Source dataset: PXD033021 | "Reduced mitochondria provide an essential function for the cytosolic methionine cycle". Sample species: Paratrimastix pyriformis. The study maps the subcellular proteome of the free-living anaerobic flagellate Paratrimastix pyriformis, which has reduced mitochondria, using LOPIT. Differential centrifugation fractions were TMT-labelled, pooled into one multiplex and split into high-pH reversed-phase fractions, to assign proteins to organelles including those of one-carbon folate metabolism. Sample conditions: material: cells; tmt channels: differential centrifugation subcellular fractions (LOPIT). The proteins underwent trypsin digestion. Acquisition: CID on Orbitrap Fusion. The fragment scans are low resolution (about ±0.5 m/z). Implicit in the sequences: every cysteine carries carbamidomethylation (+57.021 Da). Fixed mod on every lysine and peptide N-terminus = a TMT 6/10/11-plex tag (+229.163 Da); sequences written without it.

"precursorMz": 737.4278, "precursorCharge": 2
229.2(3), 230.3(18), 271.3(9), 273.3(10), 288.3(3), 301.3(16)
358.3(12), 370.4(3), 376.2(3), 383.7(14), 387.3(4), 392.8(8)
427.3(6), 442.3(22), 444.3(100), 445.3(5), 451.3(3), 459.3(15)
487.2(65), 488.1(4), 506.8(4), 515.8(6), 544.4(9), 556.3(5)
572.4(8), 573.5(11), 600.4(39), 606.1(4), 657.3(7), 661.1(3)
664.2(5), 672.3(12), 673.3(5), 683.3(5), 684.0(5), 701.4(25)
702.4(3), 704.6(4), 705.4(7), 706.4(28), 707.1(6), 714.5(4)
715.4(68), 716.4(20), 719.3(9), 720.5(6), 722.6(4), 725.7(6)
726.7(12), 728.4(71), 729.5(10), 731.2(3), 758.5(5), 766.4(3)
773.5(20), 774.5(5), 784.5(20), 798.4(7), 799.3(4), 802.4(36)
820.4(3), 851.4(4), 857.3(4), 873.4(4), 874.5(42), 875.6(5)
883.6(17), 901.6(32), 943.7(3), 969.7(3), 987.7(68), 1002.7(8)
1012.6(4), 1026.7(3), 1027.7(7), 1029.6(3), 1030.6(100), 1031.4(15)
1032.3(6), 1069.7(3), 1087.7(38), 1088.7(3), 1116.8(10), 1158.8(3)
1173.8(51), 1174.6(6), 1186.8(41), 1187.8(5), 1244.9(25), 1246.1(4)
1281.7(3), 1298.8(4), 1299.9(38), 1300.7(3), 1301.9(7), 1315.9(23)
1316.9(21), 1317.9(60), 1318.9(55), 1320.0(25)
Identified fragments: 288.3 is y(2), 444.3 is y(4), 573.5 is y(5), 672.3 is y(6), 773.5 is y(7), 874.5 is y(8), 987.7 is y(9), 1116.8 is y(10), 1173.8 is y(11), 301.3 is b(1), 358.3 is b(2), 487.2 is b(3), 600.4 is b(4), 701.4 is b(5), 802.4 is b(6), 901.6 is b(7), 1030.6 is b(8), 1087.7 is b(9), 1186.8 is b(10), 1299.9 is b(11), 271.3 is y(2)-17, 427.3 is y(4)-17, 556.3 is y(5)-17, 969.7 is y(9)-18, 784.5 is b(6)-18, 883.6 is b(7)-18, 1012.6 is b(8)-18, 1069.7 is b(9)-18, 1281.7 is b(11)-18, 273.3 is a(1), 459.3 is a(3), 572.4 is a(4), 1002.7 is a(8), 728.4 is p-18^2, 445.3 is y(4) iso1, 488.1 is b(3) iso1, 673.3 is y(6) iso1, 702.4 is b(5) iso1, 875.6 is y(8) iso1, 1088.7 is b(9) iso1, 1174.6 is y(11) iso1, 1187.8 is b(10) iso1, 1300.7 is b(11) iso1
Sequence: AGELTTVEGVIR
Conf.: 99%
Other candidates: none found
Molecular formula: C61[13C]4H113N16[15N]O21
Monoisotopic mass: 1472.8401 Da
Precursor mass error: +0.6 ppm
Protein's organism: Paratrimastix pyriformis
Observed mass: 1472.841 Da
Order taken from the database: none